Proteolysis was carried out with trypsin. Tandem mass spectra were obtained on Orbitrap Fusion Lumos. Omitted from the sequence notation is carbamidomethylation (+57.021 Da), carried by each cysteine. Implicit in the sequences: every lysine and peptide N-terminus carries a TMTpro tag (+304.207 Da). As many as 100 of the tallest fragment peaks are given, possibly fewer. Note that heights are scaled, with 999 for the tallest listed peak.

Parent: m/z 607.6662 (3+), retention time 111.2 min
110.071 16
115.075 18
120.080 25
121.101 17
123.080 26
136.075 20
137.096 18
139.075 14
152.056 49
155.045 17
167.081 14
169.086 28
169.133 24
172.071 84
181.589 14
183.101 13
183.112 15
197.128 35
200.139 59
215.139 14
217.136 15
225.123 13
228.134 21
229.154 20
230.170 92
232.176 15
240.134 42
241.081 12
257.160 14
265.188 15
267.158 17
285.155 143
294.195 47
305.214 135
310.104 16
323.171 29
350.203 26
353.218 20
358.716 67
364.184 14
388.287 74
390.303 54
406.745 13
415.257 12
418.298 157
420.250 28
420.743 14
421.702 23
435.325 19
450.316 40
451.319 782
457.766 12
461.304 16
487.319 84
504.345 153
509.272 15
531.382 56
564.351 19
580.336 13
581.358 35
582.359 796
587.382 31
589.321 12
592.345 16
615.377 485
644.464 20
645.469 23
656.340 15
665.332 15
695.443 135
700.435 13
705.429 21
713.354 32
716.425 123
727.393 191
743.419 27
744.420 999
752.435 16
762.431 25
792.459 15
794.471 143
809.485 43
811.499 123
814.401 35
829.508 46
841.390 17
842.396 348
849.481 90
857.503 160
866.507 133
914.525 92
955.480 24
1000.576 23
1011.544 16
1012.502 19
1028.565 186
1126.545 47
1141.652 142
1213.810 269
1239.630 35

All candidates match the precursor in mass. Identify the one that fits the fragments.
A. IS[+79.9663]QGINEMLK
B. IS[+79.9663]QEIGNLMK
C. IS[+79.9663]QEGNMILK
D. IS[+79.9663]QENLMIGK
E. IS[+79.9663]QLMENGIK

Selected: B, IS[+79.9663]QEIGNLMK. The counts of b and y ions that match are 5 for A, 12 for B, 4 for C, 4 for D and 3 for E.

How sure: 0.99
Marked peaks: 172.07 -> int GN; 200.14 -> int NL-CO; 228.13 -> int NL; 285.16 -> int IGN; 305.21 -> whole tag; 390.30 -> a1; 418.30 -> b1; 451.32 -> y1; 487.32 -> b2-H3PO4; 564.35 -> y2-H2O; 582.36 -> y2; 615.38 -> b3-H3PO4; 695.44 -> y3; 713.35 -> b3; 744.42 -> b4-H3PO4; 792.46 -> y4-NH3; 809.49 -> y4; 814.40 -> a4; 842.40 -> b4; 849.48 -> y5-NH3; 857.50 -> b5-H3PO4; 866.51 -> y5; 914.53 -> b6-H3PO4; 955.48 -> b5; 1012.50 -> b6; 1028.57 -> b7-H3PO4; 1126.55 -> b7; 1141.65 -> b8-H3PO4; 1239.63 -> b8